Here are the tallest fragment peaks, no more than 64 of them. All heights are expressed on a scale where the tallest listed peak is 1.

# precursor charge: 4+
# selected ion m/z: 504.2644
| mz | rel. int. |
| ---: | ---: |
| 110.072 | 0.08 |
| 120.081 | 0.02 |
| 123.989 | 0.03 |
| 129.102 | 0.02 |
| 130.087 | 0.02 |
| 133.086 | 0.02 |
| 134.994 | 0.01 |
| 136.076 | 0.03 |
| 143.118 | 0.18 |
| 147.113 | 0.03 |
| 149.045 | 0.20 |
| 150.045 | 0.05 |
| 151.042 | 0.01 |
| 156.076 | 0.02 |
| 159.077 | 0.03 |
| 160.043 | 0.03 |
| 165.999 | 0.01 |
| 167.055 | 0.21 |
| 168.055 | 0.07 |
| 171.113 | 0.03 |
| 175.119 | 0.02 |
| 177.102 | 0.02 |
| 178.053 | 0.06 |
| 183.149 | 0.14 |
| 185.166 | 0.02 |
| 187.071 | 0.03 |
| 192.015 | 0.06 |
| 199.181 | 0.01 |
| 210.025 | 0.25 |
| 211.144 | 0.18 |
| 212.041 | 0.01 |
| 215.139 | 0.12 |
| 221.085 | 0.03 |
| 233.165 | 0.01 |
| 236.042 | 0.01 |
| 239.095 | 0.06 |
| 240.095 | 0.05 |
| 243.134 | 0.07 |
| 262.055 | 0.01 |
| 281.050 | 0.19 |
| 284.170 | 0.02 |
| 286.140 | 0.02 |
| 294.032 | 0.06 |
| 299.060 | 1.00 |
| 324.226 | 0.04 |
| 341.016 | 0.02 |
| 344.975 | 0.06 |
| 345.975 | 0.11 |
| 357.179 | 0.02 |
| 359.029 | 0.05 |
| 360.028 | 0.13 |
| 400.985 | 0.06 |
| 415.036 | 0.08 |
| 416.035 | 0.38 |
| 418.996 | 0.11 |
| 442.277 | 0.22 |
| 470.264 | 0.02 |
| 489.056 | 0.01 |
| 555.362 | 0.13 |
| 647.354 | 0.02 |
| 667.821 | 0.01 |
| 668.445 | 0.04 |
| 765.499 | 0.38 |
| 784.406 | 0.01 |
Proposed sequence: GIDALPLTGQYTHYSLHK
Confidence: high, 90%
Molecular formula: C92H140N24O27 | Share of listed intensity explained: 10% | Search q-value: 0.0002 | Observed mass: 2013.028 Da
Identified fragments:
143.118: a2
110.072: imm H
171.113: b2
147.113: y1
136.076: imm Y
647.354: y5
130.087: y1-NH3
357.179: b4
129.102: y1-H2O
284.170: y2
286.140: b3
470.264: b5
667.821: y11 2+
784.406: y6

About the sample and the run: Proteins were subjected to digestion with trypsin. Instrument of acquisition: Orbitrap Fusion. Peaks come from MaxQuant's processed lists, in which most multiply charged fragments are given as 1+.